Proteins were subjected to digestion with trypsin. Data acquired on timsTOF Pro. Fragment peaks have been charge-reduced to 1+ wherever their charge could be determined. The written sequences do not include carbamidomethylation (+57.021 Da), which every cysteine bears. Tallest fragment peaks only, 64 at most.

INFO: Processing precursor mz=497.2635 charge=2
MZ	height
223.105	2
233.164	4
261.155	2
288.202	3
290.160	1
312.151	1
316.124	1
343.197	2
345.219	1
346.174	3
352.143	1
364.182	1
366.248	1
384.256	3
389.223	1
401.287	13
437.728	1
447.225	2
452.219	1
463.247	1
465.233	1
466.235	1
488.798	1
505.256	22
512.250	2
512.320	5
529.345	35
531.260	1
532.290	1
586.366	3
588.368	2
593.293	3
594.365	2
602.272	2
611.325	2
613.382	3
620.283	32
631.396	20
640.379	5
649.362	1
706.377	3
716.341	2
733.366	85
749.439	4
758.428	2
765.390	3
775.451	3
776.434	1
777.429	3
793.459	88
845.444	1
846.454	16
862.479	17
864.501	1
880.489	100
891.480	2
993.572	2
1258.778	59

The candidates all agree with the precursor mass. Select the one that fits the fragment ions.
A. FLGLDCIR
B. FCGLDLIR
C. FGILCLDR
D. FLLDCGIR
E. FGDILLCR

FLLDCGIR, candidate D.

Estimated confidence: 99%
Assignments: {"288.202": "y2", "345.219": "y3", "505.256": "y4", "620.283": "y5", "733.366": "y6", "846.454": "y7", "261.155": "b2", "602.272": "y5-H2O", "716.341": "y6-NH3", "233.164": "a2"}